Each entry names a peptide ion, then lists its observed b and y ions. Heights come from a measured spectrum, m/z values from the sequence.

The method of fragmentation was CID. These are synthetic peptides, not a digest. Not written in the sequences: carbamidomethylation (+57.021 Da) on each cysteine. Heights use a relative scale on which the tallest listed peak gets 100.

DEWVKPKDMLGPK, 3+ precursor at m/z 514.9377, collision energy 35
147.113:1 y1+
151.097:1 y3++
244.166:1 y2+
245.077:7 b2+
273.159:1 y5++
301.187:1 y3+
378.190:1 b6++
394.720:1 y7++
414.271:2 y4+
431.156:4 b3+
442.237:1 b7++
443.247:8 y8++
499.751:3 b8++
507.294:12 y9++
530.225:1 b4+
545.312:3 y5+
556.828:28 y10++
565.271:1 b9++
621.813:1 b10++
649.868:100 y11++
650.324:100 b11++
658.320:3 b5+
660.339:3 y6+
698.850:2 b12++
714.389:2 y12++
755.372:1 b6+
788.433:1 y7+
883.467:1 b7+
885.486:8 y8+
998.494:1 b8+
1013.581:1 y9+
1112.650:1 y10+
1242.619:1 b10+

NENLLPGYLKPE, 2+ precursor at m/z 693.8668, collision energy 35
244.093:2 b2+
245.113:10 y2+
358.136:4 b3+
373.208:6 y3+
402.219:1 y7++
471.220:12 b4+
486.292:3 y4+
515.303:1 y9++
571.814:1 b10++
572.324:1 y10++
584.304:38 b5+
620.340:2 b11++
636.845:1 y11++
649.356:2 y5+
681.357:1 b6+
706.377:2 y6+
738.378:1 b7+
803.430:100 y7+
901.441:4 b8+
916.514:16 y8+
1014.525:10 b9+
1029.598:3 y9+
1142.620:22 b10+
1143.641:18 y10+
1239.673:1 b11+
1272.683:1 y11+

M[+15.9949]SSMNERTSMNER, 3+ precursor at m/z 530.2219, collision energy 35
175.119:2 y1+
235.075:10 b2+
275.126:1 y4++
304.162:3 y2+
318.642:1 y5++
322.107:2 b3+
369.166:1 y6++
418.204:9 y3+
426.671:2 b7++
447.217:13 y7++
477.194:4 b8++
511.738:28 y8++
520.710:38 b9++
549.245:10 y4+
567.190:1 b5+
568.759:33 y9++
586.231:1 b10++
634.280:37 y10++
636.277:6 y5+
643.252:1 b11++
677.796:100 y11++
696.233:1 b6+
707.773:2 b12++
721.312:44 y12++
737.325:5 y6+
852.334:1 b7+
893.426:1 y7+
953.382:1 b8+
1022.468:1 y8+
1171.454:1 b10+
1267.552:1 y10+

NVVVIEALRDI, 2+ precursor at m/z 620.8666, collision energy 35
214.119:9 b2+
247.129:30 y2+
294.179:1 y5++
313.187:20 b3+
403.230:41 y3+
412.255:13 b4+
415.243:1 y7++
497.806:39 b9++
514.311:3 y9++
516.314:17 y4+
525.340:10 b5+
555.319:64 b10++
563.845:7 y10++
587.351:13 y5+
654.382:9 b6+
716.394:18 y6+
725.419:14 b7+
829.478:22 y7+
838.503:34 b8+
928.546:25 y8+
994.604:100 b9+
1027.615:21 y9+
1109.631:34 b10+
1126.683:1 y10+

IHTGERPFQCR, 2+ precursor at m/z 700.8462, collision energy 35
251.150:77 b2+
335.150:10 y2+
352.198:17 b3+
354.168:1 y5++
409.219:2 b4+
432.219:29 y6++
463.208:8 y3+
469.746:3 b8++
496.740:4 y7++
525.251:19 y8++
533.775:5 b9++
538.262:34 b5+
575.775:52 y9++
610.277:8 y4+
613.790:10 b10++
644.304:34 y10++
694.363:41 b6+
707.329:100 y5+
791.416:2 b7+
863.430:44 y6+
938.484:8 b8+
992.473:1 y7+
1049.495:8 y8+
1066.543:21 b9+
1150.542:5 y9+
1226.573:19 b10+